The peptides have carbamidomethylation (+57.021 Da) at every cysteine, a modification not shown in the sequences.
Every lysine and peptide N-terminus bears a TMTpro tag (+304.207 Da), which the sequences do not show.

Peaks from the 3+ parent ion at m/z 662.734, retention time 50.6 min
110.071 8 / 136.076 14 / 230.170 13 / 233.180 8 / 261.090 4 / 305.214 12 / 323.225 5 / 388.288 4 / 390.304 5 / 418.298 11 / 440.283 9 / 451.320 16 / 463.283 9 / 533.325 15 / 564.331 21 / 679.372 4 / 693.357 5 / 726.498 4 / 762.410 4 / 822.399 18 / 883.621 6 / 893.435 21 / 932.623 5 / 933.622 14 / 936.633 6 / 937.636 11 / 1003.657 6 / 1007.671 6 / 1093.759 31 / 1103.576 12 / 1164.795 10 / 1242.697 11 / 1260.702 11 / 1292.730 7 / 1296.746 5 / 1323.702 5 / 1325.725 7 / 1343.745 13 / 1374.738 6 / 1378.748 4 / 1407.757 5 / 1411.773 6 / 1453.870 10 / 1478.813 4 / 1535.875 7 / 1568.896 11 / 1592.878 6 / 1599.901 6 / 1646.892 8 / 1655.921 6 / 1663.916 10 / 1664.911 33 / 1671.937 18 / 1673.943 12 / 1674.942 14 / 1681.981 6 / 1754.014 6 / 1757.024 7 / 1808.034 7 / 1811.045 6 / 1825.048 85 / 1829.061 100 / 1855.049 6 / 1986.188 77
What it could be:
1) IDCEAPLKK, 0.99
Modified residues: only the fixed ones
Chemical formula: C70[13C]21H155N15[15N]6O24S
Intensity explained: 32%
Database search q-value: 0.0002
Protein's organism: Rattus norvegicus
Precursor neutral mass: 1985.180 Da
Residues whose order the peaks leave open: P6-L7
Explained peaks:
intact tag 305.214
a1 390.304
b1 418.298
y1 451.320
b2 533.325
b3 693.357
b4 822.399
y2 883.621
b5 893.435
y4 1093.759
b7 1103.576
y5 1164.795
y7 1453.870
b8 1535.875
y8 1568.896
parent 1986.188

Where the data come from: Sample: Rattus norvegicus. Experimental condition: material: hippocampus; time: aged (70 weeks old at start); tmt mix: ethanol gavage and water gavage rats; fraction: 7. The sample was digested using trypsin. Instrument for these spectra: Q Exactive HF.